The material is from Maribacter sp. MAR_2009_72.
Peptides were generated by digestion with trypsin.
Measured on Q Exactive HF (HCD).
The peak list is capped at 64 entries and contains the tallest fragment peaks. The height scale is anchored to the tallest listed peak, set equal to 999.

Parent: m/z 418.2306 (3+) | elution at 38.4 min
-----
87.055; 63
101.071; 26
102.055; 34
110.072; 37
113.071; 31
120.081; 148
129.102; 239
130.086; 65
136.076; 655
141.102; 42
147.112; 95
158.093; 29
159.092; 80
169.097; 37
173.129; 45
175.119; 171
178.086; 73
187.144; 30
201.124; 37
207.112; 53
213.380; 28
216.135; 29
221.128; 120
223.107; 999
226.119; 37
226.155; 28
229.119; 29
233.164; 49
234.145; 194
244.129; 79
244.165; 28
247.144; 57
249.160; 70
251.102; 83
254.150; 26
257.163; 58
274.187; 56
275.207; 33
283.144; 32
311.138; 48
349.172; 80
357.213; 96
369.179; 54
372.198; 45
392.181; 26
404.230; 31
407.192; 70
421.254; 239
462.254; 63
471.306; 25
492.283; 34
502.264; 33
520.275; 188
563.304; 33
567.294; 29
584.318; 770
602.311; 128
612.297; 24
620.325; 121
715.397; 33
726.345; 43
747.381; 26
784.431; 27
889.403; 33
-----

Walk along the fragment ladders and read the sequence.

A precursor at m/z 418.2306 with charge 3+ means a neutral mass of 1251.670 Da.

y ions in order from the C-terminus, measured from water plus a proton (19.018):
y1 147.112: +128.094 = K
y2 234.145: +87.033 = S
y3 349.172: +115.027 = D
y4 462.254: +113.082 = L/I
y5 563.304: +101.050 = T
y6 620.325: +57.021 = G
Taking the last y ion from MH+ leaves 632.35 = residues not identified by this step

b ions: N-terminus first, starting mass one proton (1.007):
b2 244.129: +243.122 = a gap consistent with D + K, or R + S
b3 357.213: +113.084 = L/I
b4 520.275: +163.062 = Y

Given the precursor mass, the b ion at 520.275 and the y ion at 620.325 break bonds that are 113.08 apart: L/I

Reading, N- to C-terminus: [gap 243.122]LYLGTLDSK (unresolved stretches are given as masses). Each L may be isoleucine.

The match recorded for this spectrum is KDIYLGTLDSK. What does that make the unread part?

243.122 Da is KD, whose residues add up to 243.122.
The whole peptide comes to 1251.671 Da, against 1251.670 measured.

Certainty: almost certain
Fragment assignments: 129.102 (y1-H2O), 130.086 (y1-NH3), 136.076 (immonium Y), 147.112 (y1), 216.135 (a2), 226.119 (b2-H2O), 234.145 (y2), 244.129 (b2), 349.172 (y3), 357.213 (b3), 392.181 (int(DIY)), 462.254 (y4), 492.283 (a4), 502.264 (b4-H2O), 520.275 (b4), 563.304 (y5), 602.311 (y6-H2O), 620.325 (y6), 715.397 (y7-H2O)